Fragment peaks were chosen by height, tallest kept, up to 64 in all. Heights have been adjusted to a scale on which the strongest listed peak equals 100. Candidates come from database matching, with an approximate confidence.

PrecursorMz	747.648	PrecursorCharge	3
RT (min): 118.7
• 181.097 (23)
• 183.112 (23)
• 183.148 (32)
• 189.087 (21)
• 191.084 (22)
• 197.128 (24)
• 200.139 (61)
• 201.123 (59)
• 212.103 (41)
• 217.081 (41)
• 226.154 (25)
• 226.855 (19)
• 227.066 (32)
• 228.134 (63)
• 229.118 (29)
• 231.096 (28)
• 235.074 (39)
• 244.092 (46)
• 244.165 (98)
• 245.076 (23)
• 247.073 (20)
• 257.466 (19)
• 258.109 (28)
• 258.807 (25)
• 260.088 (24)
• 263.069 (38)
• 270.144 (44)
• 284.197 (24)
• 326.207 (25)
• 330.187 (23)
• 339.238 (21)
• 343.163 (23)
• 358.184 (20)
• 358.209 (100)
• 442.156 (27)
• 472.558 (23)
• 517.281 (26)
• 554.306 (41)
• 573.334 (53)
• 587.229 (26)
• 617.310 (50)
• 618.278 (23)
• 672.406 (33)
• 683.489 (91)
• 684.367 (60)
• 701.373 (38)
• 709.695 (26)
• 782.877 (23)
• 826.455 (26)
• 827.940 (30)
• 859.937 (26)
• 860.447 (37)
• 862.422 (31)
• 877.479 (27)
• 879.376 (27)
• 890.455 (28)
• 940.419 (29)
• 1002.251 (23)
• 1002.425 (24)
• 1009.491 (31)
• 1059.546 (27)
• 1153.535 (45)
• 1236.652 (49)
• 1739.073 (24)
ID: SM(ox)MDTVYNEFKDM(ox)QMPNK
Confidence: 0.50
Could also be: anything else (0.50)
Observed mass: 2239.922 Da
Matched peaks: [(358.209, "y3"), (617.310, "y5"), (879.376, "y7"), (235.074, "b2")]

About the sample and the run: The sample material stems from Chlorobaculum tepidum TLS. The sample: material: whole cell lysate; time: 20 hours post incubation. Proteins were digested with trypsin. Acquired with HCD fragmentation.